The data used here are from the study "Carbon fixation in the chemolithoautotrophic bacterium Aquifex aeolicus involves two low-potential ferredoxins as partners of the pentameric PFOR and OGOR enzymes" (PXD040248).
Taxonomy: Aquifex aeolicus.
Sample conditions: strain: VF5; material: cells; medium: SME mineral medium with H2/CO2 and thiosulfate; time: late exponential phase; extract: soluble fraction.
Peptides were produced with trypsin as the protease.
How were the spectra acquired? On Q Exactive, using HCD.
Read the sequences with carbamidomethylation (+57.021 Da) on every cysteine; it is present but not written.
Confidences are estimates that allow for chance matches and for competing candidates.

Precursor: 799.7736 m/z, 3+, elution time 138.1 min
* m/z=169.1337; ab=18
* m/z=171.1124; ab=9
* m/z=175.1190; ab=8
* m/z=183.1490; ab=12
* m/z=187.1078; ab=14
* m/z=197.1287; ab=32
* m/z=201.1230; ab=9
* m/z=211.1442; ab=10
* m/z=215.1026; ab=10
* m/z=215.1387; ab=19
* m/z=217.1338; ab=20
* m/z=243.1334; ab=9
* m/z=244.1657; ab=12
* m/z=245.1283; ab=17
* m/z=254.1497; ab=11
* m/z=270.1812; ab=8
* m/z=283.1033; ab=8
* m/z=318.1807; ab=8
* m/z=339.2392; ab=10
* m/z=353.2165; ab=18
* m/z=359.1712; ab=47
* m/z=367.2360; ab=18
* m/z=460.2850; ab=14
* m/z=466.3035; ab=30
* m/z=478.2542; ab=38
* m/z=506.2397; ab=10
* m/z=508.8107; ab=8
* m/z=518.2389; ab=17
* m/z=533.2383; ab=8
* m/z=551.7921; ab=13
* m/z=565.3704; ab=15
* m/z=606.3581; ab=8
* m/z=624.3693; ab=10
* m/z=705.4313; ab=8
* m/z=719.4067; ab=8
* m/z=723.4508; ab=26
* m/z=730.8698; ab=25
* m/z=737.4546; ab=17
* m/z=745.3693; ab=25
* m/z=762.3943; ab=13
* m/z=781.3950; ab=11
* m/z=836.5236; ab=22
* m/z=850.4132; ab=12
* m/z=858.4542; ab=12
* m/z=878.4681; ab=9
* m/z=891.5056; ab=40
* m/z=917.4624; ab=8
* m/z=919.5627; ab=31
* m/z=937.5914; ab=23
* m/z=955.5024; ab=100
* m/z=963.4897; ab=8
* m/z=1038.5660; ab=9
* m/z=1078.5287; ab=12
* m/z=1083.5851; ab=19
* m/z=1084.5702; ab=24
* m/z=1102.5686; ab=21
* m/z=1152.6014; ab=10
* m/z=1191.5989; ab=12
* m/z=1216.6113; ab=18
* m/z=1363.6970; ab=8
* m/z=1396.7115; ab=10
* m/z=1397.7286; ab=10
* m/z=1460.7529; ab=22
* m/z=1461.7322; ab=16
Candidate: VPVGIVSAITPFNFPLNLSM[+15.9949]HK, probability 0.95
Share of listed intensity explained: 70% | Cleavages seen: 13 of 21 | Stretches of unproven order: V1-P2, V3-G4, S7-I9, N17-L18, S19-K22
Identified fragments: 518.2389: y4, 745.3693: y6 +NL, 858.4542: y7 +L, 955.5024: y8 +P, 478.2542: y8(2+), 1102.5686: y9 +F, 551.7921: y9(2+), 1216.6113: y10 +N, 1363.6970: y11 +F, 1460.7529: y12 +P, 730.8698: y12(2+), 781.3950: y13(2+) +T, 197.1287: b2 +VP, 353.2165: b4 +VG, 466.3035: b5 +I, 565.3704: b6 +V, 836.5236: b9 +SAI, 891.5056: y8-CH4SO, 1038.5660: y9-CH4SO, 1084.5702: y9-H2O, 705.4313: b8-H2O, 919.5627: b10-H2O, 169.1337: a2, 171.1124: internal-GI, 183.1490: internal-PL-CO, 187.1078: internal-VS, 201.1230: internal-LS, 211.1442: internal-PL, 215.1387: internal-IT, 217.1338: internal-PF-CO, 245.1283: internal-PF, 254.1497: internal-PVG, 270.1812: internal-VGI, 359.1712: internal-PFN, 367.2360: internal-PVGI, 506.2397: internal-PFNF